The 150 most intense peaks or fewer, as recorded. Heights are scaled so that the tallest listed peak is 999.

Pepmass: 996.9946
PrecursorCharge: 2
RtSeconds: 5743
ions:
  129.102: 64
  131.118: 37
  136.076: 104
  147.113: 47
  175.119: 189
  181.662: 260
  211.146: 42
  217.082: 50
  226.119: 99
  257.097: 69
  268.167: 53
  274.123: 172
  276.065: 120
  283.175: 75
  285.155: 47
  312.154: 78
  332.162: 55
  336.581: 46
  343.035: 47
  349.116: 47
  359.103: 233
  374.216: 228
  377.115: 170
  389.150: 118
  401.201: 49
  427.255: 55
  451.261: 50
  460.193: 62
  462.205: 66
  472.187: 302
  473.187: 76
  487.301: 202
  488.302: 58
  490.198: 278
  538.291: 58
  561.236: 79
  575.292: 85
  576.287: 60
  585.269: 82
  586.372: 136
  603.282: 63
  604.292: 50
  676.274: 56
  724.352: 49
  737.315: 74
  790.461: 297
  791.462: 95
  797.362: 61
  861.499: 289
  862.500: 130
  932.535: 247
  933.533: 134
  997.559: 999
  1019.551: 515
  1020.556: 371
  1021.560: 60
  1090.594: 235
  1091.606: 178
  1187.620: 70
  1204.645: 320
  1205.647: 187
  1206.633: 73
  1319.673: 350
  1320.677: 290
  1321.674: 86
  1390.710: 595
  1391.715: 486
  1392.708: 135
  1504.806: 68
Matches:
1. IC[+57.0215]DTIADNASAAGFVLGAAR, 99%
Modified residues: carbamidomethylation on C2 | Molecular formula: C84H137N25O29S | Precursor error: +0.6 ppm | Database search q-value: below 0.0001 | Protein match: Probable hydratase (hsaE, I6XHH5) | Organism: Mycobacterium tuberculosis | Observed mass: 1991.975 Da
Fragment annotation:
mz,ion
175.119,y1
217.082,internal DT
274.123,b2
276.065,internal C[+57.0215]D
359.103,internal C[+57.0215]DT-H2O
374.216,y4
377.115,internal C[+57.0215]DT
389.150,b3
401.201,internal DTIA
462.205,a4
472.187,b4-H2O
473.187,b4-H2O isotope
487.301,y5
488.302,y5 isotope
490.198,b4
585.269,b5-H2O
586.372,y6
603.282,b5
790.461,y8
791.462,y8 isotope
861.499,y9
862.500,y9 isotope
932.535,y10
933.533,y10 isotope
1090.594,y12
1091.606,y12 isotope
1187.620,y13-NH3
1204.645,y13
1205.647,y13 isotope
1319.673,y14
1320.677,y14 isotope
1321.674,y14 2nd isotope
1390.710,y15
1391.715,y15 isotope
1392.708,y15 2nd isotope

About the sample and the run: The biological source of the sample is Mycobacterium tuberculosis H37Rv. Protease: trypsin. Data were collected on Orbitrap Eclipse.